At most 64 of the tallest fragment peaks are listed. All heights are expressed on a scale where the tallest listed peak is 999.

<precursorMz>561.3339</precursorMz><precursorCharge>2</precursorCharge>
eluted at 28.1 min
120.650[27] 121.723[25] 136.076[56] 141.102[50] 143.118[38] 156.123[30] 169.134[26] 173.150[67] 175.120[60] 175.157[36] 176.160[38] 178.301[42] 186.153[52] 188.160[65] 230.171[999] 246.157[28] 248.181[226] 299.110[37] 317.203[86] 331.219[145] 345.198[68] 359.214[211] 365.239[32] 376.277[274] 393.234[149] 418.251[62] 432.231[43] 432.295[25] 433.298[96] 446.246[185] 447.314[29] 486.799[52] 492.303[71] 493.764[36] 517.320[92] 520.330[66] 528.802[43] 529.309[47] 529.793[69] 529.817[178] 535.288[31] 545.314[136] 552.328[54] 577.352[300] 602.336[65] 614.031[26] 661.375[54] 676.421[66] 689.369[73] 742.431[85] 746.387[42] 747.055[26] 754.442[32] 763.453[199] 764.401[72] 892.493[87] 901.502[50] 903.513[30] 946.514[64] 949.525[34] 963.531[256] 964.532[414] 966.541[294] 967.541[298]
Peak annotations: 376.277 -> y1+ +K[+229.1629]; 433.298 -> y2+ +G; 520.330 -> y3+ +S; 577.352 -> y4+ +G; 676.421 -> y5+ +V; 763.453 -> y6+ +S; 359.214 -> b1+ +[+229.1629]-E; 446.246 -> b2+ +S; 545.314 -> b3+ +V; 602.336 -> b4+ +G; 689.369 -> b5+ +S; 746.387 -> b6+ +G; 331.219 -> a1+; 418.251 -> a2+; 517.320 -> a3+; 661.375 -> a5+; 552.328 -> prec-H2O++; 230.171 -> tag ion
Assignment: [+229.1629]-ESVGSGK[+229.1629], almost certain, 99%
Mods: a TMT 6/10/11-plex tag on the N-terminus and a TMT 6/10/11-plex tag on K7
Calculated monoisotopic mass: 1120.6494 Da
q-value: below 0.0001
Residues whose order the peaks leave open: none

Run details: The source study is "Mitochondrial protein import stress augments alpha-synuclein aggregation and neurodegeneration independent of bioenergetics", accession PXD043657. Sample from Mus musculus. Recorded for this sample: material: spinal cord, Triton X-100 insoluble fraction; extract: 0.5% Triton X-100 insoluble fraction. Proteins were subjected to digestion with trypsin. The data come from Orbitrap Fusion Lumos.